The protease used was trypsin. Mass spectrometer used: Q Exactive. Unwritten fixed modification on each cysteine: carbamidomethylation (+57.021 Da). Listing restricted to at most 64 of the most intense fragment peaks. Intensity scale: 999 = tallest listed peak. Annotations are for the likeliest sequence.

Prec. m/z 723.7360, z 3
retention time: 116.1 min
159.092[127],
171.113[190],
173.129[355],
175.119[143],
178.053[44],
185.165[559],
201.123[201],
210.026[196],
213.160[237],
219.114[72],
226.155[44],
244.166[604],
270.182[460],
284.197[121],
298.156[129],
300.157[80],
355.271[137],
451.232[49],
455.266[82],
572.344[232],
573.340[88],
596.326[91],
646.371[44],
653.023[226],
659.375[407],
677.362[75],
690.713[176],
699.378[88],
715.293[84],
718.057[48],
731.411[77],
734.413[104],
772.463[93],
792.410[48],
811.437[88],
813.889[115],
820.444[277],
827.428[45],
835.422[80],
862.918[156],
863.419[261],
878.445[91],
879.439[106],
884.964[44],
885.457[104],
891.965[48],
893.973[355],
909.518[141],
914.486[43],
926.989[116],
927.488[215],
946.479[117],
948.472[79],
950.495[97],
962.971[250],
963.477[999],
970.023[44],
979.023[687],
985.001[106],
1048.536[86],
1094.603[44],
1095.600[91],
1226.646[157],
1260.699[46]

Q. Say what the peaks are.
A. 572.344 is y6; 659.375 is y7 +S; 772.463 is y8 +I; 909.518 is y9 +H; 455.266 is y9++; 1226.646 is y12 +TTD; 734.413 is y14++ +KI; 820.444 is y16++ +GD; 893.973 is y17++ +F; 979.023 is y19++ +GL; 653.023 is y19+++; 690.713 is y20+++ +L; 213.160 is b2 +VL; 270.182 is b3 +G; 573.340 is b11++; 1260.699 is b12 +D; 699.378 is b13++ +H; 811.437 is y16-H2O++; 884.964 is y17-H2O++; 885.457 is y17-NH3++; 970.023 is y19-H2O++; 185.165 is a2; 718.057 is precursor-NH3+++; 171.113 is int. LG; 173.129 is int. IS-CO; 201.123 is int. IS; 284.197 is int. LGL

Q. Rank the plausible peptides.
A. VLGLFGDKITTDHISPAGSIK [confident]